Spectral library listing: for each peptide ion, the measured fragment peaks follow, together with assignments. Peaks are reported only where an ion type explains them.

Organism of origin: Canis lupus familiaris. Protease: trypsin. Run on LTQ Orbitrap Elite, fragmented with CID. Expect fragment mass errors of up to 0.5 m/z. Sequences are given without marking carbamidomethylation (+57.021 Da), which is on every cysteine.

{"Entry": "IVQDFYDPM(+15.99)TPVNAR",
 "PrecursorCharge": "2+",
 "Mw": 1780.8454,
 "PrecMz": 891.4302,
 "mzs": [901.50,1016.60,556.36,1179.59,902.51,766.34,882.40,881.46,1180.68,1017.59,863.42,603.31,657.47,785.40,767.43,721.31],
 "intensities": [100,60,56,53,45,38,30,29,27,27,26,23,22,21,16,16],
 "assignment": ["y8","y9","y5","y10","y8+i","b6","prec-H2O(2+)","b7","y10+i","y9+i","b7-H2O","b5","y6","y13(2+)","b6+i","y12(2+)"]}
Estimated confidence: almost certain, 99%